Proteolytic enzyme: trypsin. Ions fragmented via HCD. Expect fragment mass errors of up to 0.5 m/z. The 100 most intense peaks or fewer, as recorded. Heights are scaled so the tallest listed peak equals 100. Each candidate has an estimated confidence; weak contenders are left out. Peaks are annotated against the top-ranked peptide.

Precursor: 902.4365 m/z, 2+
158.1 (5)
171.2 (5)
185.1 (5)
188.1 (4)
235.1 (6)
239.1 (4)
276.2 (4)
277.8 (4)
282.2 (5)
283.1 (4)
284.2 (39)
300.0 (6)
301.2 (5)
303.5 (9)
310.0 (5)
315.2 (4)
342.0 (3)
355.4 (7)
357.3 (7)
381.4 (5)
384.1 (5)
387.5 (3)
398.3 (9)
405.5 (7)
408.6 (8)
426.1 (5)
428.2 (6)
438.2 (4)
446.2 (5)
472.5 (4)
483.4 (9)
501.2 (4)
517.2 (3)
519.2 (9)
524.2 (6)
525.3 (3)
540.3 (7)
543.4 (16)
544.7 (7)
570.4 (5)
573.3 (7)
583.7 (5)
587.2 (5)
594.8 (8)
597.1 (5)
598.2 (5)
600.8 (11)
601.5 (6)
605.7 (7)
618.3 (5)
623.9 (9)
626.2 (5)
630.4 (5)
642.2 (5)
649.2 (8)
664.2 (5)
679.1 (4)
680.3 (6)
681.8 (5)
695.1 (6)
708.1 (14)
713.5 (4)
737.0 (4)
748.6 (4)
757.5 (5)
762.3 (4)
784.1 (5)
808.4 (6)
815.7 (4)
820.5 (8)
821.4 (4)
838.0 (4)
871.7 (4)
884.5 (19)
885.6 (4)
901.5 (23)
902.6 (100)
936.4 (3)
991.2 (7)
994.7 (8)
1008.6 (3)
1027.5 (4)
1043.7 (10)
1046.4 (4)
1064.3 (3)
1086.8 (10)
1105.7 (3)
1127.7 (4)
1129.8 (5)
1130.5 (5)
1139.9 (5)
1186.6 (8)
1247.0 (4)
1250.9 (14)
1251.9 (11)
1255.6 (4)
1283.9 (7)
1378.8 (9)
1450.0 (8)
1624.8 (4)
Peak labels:
y2 +QR: 303.5
y12: 1250.9
y12++: 626.2
y13 +Q: 1378.8
y14 +A: 1450.0
b3 +ALV: 284.2
b4 +A: 355.4
b5-H2O: 408.6
a7: 583.7
y12 isotope: 1251.9
Putative peptide: ALVAAQGGAEDATAM[Oxidation]QQR
Chance of being right: 0.99
Modifications: oxidation on M15 | Chemical formula: C72H122N24O28S | Calculated mass: 1802.8581 Da | Explained intensity: 15% | Source protein: Small ribosomal subunit protein bS20 (rpsT, Q9RUS3) | Protein's organism: Deinococcus radiodurans | Order not shown by the fragments: A1-V3, G7-Q16, Q17-R18